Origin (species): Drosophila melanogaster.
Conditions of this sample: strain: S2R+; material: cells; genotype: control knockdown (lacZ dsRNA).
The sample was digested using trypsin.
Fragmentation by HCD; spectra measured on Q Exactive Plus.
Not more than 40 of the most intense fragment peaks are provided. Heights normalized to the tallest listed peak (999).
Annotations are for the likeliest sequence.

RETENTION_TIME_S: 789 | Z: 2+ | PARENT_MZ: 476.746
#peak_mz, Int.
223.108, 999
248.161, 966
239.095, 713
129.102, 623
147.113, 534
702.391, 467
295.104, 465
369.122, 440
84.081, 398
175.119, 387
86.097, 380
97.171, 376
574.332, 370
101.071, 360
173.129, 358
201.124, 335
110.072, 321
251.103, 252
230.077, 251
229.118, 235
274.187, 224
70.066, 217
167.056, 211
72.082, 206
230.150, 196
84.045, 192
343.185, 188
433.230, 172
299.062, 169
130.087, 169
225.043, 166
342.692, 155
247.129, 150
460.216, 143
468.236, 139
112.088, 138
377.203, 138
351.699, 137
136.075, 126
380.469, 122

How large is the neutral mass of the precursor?
Neutral mass = 2 × (m/z − 1.00728) = 951.477 Da.

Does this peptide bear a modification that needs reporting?
None.

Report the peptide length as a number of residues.
8 amino acid residues.

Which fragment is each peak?
  84.045 imm. E-H2O
  84.081 imm. K-NH3
  101.071 imm. Q
  112.088 imm. R-NH3
  136.075 imm. Y
  175.119 y1
  223.108 a2
  251.103 b2
  342.692 y6-H2O++
  343.185 y6-NH3++
  351.699 y6++
  433.230 y7++
  468.236 precursor-NH3++
  574.332 y5
  702.391 y6

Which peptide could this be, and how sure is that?
  SYQEAAKR, 95%

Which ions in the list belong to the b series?
b2.